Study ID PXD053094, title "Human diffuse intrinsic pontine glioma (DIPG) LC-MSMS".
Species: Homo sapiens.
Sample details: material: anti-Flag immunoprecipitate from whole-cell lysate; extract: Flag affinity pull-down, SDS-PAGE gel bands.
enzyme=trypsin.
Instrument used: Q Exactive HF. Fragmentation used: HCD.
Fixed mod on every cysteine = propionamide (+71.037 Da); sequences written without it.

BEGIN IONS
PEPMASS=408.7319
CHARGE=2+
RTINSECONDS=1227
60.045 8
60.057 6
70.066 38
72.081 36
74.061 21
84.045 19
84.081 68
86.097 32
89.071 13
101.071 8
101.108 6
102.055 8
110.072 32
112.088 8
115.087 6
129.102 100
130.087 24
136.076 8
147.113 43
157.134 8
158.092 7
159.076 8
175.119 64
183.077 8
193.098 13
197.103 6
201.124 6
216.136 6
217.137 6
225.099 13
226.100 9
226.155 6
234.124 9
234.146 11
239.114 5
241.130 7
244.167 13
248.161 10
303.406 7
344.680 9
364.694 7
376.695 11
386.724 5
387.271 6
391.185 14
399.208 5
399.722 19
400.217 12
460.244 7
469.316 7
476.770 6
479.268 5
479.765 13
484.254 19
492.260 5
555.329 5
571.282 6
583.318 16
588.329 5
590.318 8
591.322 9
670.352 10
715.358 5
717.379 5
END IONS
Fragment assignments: imm S = 60.045, imm P = 70.066, imm V = 72.081, a1 = 74.061, imm E-H2O = 84.045, imm K-NH3 = 84.081, imm K = 101.108, imm E = 102.055, imm R-NH3 = 112.088, y1-H2O = 129.102, y1-NH3 = 130.087, y1 = 147.113, y2-H2O = 216.136, y2 = 234.146, b2-NH3 = 241.130, prec-H2O 2+ = 399.722, prec-NH3 2+ = 400.217, b4 = 484.254, a5 = 555.329, b5 = 583.318, b6 = 670.352
Candidates, best first:
1) TRPEVSK (prob. 85%)
Modified residues: none | Elemental formula: C34H61N11O12 | Mass error: -1.1 ppm | Share of listed intensity explained: 52% | Bonds covered: 3 of 6 | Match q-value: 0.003 | Protein match: Serine protease FAM111B (FAM111B, Q6SJ93) | Residues: 21-27 | Species: Homo sapiens | Precursor neutral mass: 815.449 Da | Order taken from the database: T1-E4